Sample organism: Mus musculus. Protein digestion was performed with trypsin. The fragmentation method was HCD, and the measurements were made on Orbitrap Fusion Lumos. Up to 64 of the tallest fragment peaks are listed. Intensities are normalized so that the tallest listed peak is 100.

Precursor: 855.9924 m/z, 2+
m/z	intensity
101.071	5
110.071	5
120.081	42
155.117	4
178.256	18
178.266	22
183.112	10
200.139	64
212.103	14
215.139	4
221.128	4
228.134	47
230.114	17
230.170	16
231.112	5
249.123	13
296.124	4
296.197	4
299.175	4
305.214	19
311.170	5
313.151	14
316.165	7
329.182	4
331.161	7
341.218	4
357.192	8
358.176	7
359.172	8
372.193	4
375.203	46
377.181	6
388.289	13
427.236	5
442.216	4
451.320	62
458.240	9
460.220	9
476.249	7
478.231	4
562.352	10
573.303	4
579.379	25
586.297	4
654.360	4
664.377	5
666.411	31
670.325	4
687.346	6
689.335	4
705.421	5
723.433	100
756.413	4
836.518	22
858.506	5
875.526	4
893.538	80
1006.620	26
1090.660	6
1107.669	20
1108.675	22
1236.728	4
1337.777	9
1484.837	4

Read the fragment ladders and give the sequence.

The precursor at m/z 855.9924 with charge 2+ has a neutral mass of 1709.970 Da.

In the y series, reading runs from the C-terminus and begins at water plus a proton (19.018):
y1 451.320: +432.302 = K(+304.21)
y2 579.379: +128.059 = Q
y3 666.411: +87.032 = S
y4 723.433: +57.022 = G
y5 836.518: +113.085 = L/I
y6 893.538: +57.020 = G
y7 1006.620: +113.082 = L/I
y8 1107.669: +101.049 = T
Difference between MH+ and the last y ion: 603.31 = an unassigned stretch

b ions: N-terminus first, starting mass one proton (1.007):
b2 228.134: +227.127 = maybe A + R, or L/I + N, or Q + V; order not shown
b3 375.203: +147.069 = F
b4 476.249: +101.046 = T

From b 476.249, y 1107.669 and the neutral mass: 128.07 = Q

Sequence with mass gaps: {227.127}FTQTLGLGSQK[TMTpro]. Each L may be isoleucine.

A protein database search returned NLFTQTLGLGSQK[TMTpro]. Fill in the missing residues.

227.127 = NL (calculated 227.127)
Calculated mass 1709.964 Da; observed 1709.970 Da.

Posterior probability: 99%
Marked peaks:
101.071,immonium Q
120.081,immonium F
200.139,a2
212.103,internal TQ-H2O
215.139,internal TL
221.128,internal FT-CO
228.134,b2
230.114,internal TQ
231.112,internal FT-H2O
249.123,internal FT
305.214,tag ion
313.151,internal TQT-H2O
331.161,internal TQT
341.218,internal LGLG
357.192,b3-H2O
358.176,b3-NH3
359.172,internal FTQ-H2O
375.203,b3
377.181,internal FTQ
451.320,y1
458.240,b4-H2O
476.249,b4
478.231,internal FTQT
562.352,y2-NH3
579.379,y2
586.297,b5-H2O
666.411,y3
687.346,b6-H2O
705.421,y4-H2O
723.433,y4
836.518,y5
875.526,y6-H2O
893.538,y6
1006.620,y7
1107.669,y8
1108.675,y8 M+1